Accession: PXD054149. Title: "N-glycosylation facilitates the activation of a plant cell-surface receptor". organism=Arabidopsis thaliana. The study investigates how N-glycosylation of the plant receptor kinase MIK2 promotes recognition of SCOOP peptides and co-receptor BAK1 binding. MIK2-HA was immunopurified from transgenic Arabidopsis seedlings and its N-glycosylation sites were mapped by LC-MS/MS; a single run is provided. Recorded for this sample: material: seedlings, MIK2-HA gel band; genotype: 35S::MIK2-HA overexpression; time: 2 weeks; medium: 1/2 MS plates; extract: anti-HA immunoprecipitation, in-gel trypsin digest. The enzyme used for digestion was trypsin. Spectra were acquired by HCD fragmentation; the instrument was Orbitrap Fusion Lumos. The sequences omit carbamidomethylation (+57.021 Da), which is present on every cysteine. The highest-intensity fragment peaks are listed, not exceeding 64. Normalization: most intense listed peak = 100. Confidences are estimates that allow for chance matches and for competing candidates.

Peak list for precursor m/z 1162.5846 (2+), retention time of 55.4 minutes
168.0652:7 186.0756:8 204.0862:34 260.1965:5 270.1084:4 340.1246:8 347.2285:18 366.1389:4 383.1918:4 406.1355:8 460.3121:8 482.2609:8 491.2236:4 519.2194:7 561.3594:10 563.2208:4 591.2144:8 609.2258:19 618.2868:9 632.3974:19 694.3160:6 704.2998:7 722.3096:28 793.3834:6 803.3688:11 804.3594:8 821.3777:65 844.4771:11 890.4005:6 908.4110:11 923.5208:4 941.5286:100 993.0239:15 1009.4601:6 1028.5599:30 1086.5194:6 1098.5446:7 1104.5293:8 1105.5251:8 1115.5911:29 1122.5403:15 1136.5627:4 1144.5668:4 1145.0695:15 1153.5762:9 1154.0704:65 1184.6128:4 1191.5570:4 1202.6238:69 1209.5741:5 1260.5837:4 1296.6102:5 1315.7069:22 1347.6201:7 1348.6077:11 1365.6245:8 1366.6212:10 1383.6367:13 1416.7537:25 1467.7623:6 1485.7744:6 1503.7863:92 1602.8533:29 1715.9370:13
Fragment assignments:
260.1965,y2
347.2285,y3
460.3121,y4
561.3594,y5
632.3974,y6
844.4771,y8
941.5286,y9
1028.5599,y10
1115.5911,y11
1202.6238,y12
1315.7069,y13
1416.7537,y14
1503.7863,y15
1602.8533,y16
1715.9370,y17
993.0239,y20^2
340.1246,b3
609.2258,b6
722.3096,b7
821.3777,b8
908.4110,b9
1009.4601,b10
1122.5403,b11
1209.5741,b12
1296.6102,b13
1383.6367,b14
923.5208,y9-H2O
1184.6128,y12-H2O
1485.7744,y15-H2O
591.2144,b6-H2O
704.2998,b7-H2O
803.3688,b8-H2O
890.4005,b9-H2O
1104.5293,b11-H2O
1191.5570,b12-H2O
1365.6245,b14-H2O
694.3160,a7
793.3834,a8
1153.5762,precursor-H2O^2
1154.0704,precursor-NH3^2
270.1084,int PGD
383.1918,int PGDL
482.2609,int PGDLV
1105.5251,b11-H2O isotope
1366.6212,b14-H2O isotope
Putative peptide: GEH(ox)PGDLVSTLSSSPPDATLSLK
Conf.: 0.70